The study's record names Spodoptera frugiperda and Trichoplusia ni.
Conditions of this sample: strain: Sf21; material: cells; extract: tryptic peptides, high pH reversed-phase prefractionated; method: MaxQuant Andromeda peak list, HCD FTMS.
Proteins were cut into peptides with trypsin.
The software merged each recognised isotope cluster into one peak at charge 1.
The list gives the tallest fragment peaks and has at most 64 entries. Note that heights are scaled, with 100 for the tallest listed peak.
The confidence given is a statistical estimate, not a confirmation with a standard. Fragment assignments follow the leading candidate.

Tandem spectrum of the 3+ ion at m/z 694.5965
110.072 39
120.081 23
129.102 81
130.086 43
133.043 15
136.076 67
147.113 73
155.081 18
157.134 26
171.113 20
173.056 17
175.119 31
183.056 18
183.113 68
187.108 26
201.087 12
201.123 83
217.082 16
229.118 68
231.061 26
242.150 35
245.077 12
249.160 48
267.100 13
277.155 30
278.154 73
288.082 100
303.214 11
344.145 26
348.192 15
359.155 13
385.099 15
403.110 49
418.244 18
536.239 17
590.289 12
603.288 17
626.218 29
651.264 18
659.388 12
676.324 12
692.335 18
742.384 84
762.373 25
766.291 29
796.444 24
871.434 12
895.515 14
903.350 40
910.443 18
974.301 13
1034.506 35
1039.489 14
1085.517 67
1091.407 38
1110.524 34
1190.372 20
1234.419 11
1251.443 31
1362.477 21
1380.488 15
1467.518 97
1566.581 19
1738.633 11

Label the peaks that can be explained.
147.113: y1 | 278.154: y2 | 536.239: y4 | 651.264: y5 | 766.291: y6 | 903.350: y7 | 1091.407: y9 | 1251.443: y10 | 1380.488: y11 | 1467.518: y12 | 1566.581: y13 | 1738.633: y15 | 229.118: b2 | 344.145: b3 | 129.102: y1-H2O | 130.086: y1-NH3 | 1234.419: y10-NH3 | 1362.477: y11-H2O | 201.123: a2 | 288.082: internal-DDG | 359.155: internal-GDVS | 403.110: internal-DDGD | 110.072: imm. H | 133.043: imm. C(cam)

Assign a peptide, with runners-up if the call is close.
LDDGDVSEC(+57.02)GMHDDEEMK, probability 99%

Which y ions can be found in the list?
y1, y2, y4, y5, y6, y7, y9, y10, y11, y12, y13 and y15.

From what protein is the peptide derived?
ubiquitinyl hydrolase 1 (LOC118263145, A0A9R0EYW5, Spodoptera frugiperda), residues 1854 to 1871; the same sequence is also encoded elsewhere (other genes: 2).